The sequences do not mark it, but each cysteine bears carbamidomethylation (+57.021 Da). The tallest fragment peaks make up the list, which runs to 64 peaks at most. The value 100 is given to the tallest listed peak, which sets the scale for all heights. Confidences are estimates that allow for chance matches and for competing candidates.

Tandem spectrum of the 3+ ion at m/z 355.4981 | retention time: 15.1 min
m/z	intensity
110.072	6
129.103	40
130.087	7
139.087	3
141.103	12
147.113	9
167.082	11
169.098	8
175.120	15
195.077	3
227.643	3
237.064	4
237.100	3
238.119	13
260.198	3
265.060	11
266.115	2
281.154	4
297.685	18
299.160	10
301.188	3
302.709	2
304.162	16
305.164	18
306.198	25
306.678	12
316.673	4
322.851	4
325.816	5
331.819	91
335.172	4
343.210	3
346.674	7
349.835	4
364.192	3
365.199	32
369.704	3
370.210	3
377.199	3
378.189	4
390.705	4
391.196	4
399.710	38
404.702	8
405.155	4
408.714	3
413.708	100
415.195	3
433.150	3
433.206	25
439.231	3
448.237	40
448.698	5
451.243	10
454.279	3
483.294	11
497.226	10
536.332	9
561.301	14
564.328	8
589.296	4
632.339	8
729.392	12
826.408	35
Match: APS(ph)PAKEER
Conf.: 0.99
Modified residues: phosphorylation on S3; Chemical formula: C41H70N13O18P; Theoretical neutral mass: 1063.4699 Da; Precursor mass error: +2.4 ppm; Cleavages seen: 8 of 8; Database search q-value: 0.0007; Protein match: Paralemmin-1 (PALM, O75781); Location: 122-130; Species: Homo sapiens; Specificity: one end was not made by the enzyme
Ion assignments: y1 +R 175.120, y2 +E 304.162, y3 +E 433.206, y4 +K 561.301, y4 2+ 281.154, y5 +A 632.339, y5 2+ 316.673, y6 +P 729.392, y6 2+ 365.199, y7 2+ +S(ph) 448.698, y8 2+ +P 497.226, y8 3+ 331.819, b2 +AP 169.098, b4 +S(ph)P 433.150, y3-H2O 415.195, y7-H3PO4 2+ 399.710, y8-H3PO4 2+ 448.237, b3-H3PO4 238.119, b4-H3PO4 335.172, a2 141.103, a4 405.155

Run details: The specimen is from Homo sapiens. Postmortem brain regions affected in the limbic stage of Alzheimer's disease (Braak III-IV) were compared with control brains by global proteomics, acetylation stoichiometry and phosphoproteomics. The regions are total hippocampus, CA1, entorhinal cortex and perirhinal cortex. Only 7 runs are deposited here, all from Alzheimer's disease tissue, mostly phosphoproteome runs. The sample: material: brain tissue, perirhinal cortex; clinical group: Alzheimer's disease (Braak stage III-IV); extract: Fe(III)-IMAC phosphopeptide enrichment. The proteins had been digested by trypsin. Recorded with HCD fragmentation (instrument: Q Exactive HF).